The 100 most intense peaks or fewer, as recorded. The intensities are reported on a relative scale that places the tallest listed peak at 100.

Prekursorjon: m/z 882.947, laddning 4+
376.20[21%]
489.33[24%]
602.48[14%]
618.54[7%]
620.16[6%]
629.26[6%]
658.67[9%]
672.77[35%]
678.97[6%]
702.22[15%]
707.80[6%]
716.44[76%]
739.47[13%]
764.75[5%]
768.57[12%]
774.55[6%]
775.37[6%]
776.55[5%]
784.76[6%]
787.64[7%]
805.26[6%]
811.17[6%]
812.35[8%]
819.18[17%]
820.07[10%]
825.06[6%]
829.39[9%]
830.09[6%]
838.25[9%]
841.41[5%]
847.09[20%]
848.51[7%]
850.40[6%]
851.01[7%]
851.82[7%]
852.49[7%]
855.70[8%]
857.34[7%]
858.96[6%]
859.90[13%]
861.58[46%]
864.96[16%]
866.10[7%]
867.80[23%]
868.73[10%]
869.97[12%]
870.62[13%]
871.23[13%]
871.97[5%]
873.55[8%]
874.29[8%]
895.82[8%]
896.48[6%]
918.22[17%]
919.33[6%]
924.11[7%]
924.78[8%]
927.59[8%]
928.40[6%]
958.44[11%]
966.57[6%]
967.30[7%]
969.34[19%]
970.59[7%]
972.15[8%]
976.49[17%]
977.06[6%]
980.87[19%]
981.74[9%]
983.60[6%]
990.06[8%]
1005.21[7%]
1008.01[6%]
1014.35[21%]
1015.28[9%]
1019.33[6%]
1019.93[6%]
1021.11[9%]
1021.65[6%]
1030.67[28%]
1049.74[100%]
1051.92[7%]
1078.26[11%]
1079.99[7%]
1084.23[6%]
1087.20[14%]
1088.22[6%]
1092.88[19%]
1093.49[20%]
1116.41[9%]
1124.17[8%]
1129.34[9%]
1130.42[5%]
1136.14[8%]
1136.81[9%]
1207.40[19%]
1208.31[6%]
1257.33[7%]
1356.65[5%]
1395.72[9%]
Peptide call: [+229.1629]-DGTC[+57.0215]GVVC[+57.0215]EHSPFDGIVLVQC[+57.0215]TEHLLK[+229.1629] - very high, 99%
PTMs: a TMT 6/10/11-plex tag on the N-terminus, carbamidomethylation on C4, carbamidomethylation on C8, carbamidomethylation on C21 and a TMT 6/10/11-plex tag on K27
Formula: C147[13C]8H248N38[15N]2O47S3
Monoisotopic mass: 3527.7617 Da
Explained intensity: 52%
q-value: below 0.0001
Organism: Mus musculus
Precursor neutral mass: 3527.759 Da
Stretches of unproven order: D1-V6, C8-E9, P12-F13, G15-I16, T22-E23
Peaks accounted for: 376.20 y1; 489.33 y2; 602.48 y3; 672.77 b10++; 702.22 b5-H2O; 716.44 b11++; 739.47 y4; 819.18 b6; 820.07 b6 M+1; 829.39 b13-H2O++; 838.25 b13++; 850.40 y5-H2O; 869.97 y13++; 871.23 y20+++; 895.82 b14++; 918.22 b7; 919.33 b7 M+1; 927.59 y14++; 969.34 y6; 976.49 b24+++; 980.87 b16++; 1014.35 b25+++; 1030.67 b17++; 1049.74 y16++; 1087.20 b18++; 1093.49 y17++; 1129.34 y7; 1130.42 y7 M+1; 1136.81 b19++; 1207.40 b9; 1208.31 b9 M+1; 1356.65 y9; 1395.72 b23++

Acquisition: The sample originates from Mus musculus. Experimental condition: strain: C57BL/6J background; material: hippocampus; time: postnatal day 20; extract: total proteome (phospho-enrichment flow-through), high-pH reversed-phase fraction; tmt mix: 5 control and 5 Ndr1/2 double knockout hippocampi; fraction: high-pH fraction 4. The protease used was trypsin. The spectra come from Orbitrap Eclipse, and fragmentation was by CID. Fragment tolerance: 0.5 m/z.